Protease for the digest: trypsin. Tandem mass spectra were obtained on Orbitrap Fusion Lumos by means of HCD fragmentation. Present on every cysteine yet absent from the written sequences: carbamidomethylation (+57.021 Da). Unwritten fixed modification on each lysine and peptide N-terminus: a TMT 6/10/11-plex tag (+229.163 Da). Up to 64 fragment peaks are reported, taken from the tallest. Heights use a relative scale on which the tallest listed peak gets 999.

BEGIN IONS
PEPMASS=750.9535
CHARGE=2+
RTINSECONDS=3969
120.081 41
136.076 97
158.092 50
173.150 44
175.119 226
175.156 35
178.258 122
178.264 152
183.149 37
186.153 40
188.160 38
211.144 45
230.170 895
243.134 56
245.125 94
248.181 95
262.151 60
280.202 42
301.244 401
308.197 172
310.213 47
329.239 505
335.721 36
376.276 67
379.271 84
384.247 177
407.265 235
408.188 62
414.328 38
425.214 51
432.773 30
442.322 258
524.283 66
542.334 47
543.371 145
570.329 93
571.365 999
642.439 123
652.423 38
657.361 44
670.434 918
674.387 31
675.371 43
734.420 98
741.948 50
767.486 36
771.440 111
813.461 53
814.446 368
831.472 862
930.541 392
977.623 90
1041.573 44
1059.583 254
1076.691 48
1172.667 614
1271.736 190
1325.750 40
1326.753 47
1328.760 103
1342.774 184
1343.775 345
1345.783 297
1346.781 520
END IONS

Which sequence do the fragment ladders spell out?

Neutral mass 1499.892 Da (precursor m/z 750.9535, 2+).

The y ions, taken from the C-terminus, build up from water plus a proton (19.018):
y1 175.119: +156.101 = R
y2 262.151: +87.032 = S
y3 425.214: +163.063 = Y
y4 524.283: +99.069 = V
y6 734.420: +210.137 = maybe L/I + P; order not shown
y7 831.472: +97.052 = P
y8 930.541: +99.069 = V
y9 1059.583: +129.042 = E
y10 1172.667: +113.084 = L/I
Step from the final y ion to the whole peptide (MH+): 328.23 = V with the terminal +229.16

b series, N-terminal residue first, counted from a proton (1.007):
b1 329.239: +328.232 = V with the terminal +229.16
b2 442.322: +113.083 = L/I
b3 571.365: +129.043 = E
b4 670.434: +99.069 = V
b5 767.486: +97.052 = P
b7 977.623: +210.137 = maybe L/I + P; order not shown
b8 1076.691: +99.068 = V
Gap between the last b ion and the whole peptide (MH+, less water): 406.20 = residues left unassigned

Together the steps give VLEVP<210.137>VYSR, with each open stretch written as its mass. L stands for leucine or isoleucine, which have the same mass.

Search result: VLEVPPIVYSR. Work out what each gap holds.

The gap of 210.137 is PI, calculated 210.137.
The peptide's calculated mass is 1499.891 Da.

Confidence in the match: very strong
Peaks accounted for:
Y immonium: 136.076
y1-NH3: 158.092
y1: 175.119
PI-CO internal: 183.149
PI internal: 211.144
intact tag: 230.170
LE internal: 243.134
y2-NH3: 245.125
y2: 262.151
a1: 301.244
PPI internal: 308.197
PIV internal: 310.213
b1: 329.239
VPPI internal: 407.265
y3-NH3: 408.188
a2: 414.328
y3: 425.214
b2: 442.322
y4: 524.283
a3: 543.371
PPIVY internal: 570.329
b3: 571.365
a4: 642.439
b4-H2O: 652.423
PPIVYS internal: 657.361
b4: 670.434
y6: 734.420
precursor-H2O^2: 741.948
b5: 767.486
y7-H2O: 813.461
y7-NH3: 814.446
y7: 831.472
y8: 930.541
b7: 977.623
y9-H2O: 1041.573
y9: 1059.583
b8: 1076.691
y10: 1172.667